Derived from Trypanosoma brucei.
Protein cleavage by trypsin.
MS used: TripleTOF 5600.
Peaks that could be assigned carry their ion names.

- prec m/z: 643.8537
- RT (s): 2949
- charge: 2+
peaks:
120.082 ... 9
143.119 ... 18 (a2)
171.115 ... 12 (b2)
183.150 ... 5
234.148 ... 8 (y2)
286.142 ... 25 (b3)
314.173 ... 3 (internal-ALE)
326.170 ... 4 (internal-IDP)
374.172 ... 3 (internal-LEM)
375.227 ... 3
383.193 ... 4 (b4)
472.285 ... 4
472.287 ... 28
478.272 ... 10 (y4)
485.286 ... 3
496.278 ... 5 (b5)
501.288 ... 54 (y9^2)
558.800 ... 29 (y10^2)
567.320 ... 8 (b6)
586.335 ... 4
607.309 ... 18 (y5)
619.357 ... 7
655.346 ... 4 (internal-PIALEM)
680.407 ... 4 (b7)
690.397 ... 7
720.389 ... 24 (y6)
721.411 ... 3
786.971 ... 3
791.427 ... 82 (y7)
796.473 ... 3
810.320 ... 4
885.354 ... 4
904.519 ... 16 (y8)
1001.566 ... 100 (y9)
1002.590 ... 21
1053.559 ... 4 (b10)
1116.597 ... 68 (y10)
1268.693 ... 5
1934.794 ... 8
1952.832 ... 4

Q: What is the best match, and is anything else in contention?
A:
  GIDPIALEMLSK: 0.99

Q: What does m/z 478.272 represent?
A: m/z 478.272 is due to y4, that is, the last 4 residues (MLSK), charge 1+.

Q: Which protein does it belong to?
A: T-complex protein 1, zeta subunit, putative (Tb11.02.0750, Q386I7), residues 302 to 313.

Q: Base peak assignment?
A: The ion y9 gives the peak at m/z 1001.566; it corresponds to the last 9 residues (PIALEMLSK), charge 1+.

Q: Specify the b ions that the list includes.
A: b2, b3, b4, b5, b6, b7 and b10.